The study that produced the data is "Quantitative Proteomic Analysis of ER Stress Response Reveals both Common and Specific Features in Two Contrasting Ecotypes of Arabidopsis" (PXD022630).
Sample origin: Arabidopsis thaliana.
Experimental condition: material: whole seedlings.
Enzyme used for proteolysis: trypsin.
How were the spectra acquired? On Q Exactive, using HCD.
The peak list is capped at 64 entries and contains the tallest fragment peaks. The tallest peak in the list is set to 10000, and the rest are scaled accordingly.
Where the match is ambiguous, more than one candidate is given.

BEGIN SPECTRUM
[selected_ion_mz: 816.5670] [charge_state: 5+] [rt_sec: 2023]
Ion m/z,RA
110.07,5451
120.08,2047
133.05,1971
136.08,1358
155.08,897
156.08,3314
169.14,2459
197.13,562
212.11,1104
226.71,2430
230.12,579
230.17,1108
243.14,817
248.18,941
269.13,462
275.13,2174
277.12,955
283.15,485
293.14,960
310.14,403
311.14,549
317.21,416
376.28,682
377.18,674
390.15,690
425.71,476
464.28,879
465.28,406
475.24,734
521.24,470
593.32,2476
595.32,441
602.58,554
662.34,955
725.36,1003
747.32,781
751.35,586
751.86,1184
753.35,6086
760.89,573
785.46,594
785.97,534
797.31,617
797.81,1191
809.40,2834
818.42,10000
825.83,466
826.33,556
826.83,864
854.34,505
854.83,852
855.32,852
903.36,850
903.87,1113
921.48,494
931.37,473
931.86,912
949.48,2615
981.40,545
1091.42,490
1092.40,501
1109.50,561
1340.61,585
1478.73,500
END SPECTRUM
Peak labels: H immonium 110.07, F immonium 120.08, C(cam) immonium 133.05, Y immonium 136.08, y1 156.08, internal GPG 212.11, cleaved tag 230.17, internal GPGG 269.13, y2-H2O 275.13, y2 293.14, internal PPD 310.14, b1 317.21, internal C(+57.02)TQ 390.15, b2 464.28, b2+i 465.28, internal PGGPPD 521.24, b3 593.32, a4 725.36, b4 753.35, y14(2+) 797.31, y15(2+) 825.83, y15(2+)+i 826.33, y15(2+)+2i 826.83, y16(2+) 854.34, y16(2+)+i 854.83, y16(2+)+2i 855.32, a6 921.48, y18(2+) 931.37, y18(2+)+i 931.86, b6 949.48, b7 1109.50
Peptide call: (+229.16)-SFEC(+57.02)PVC(+57.02)TQYFELEVVGPGGPPDGHGDEDDEHHH - 90%
PTMs: a TMT 6/10/11-plex tag on the N-terminus, carbamidomethylation on C4 and carbamidomethylation on C7
Theoretical neutral mass: 4077.7373 Da
Backbone bonds with an ion: 12 of 33
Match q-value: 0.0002
Precursor neutral mass: 4077.799 Da
Order taken from the database: P5-V6, T8-V16, G17-P18, P21-H32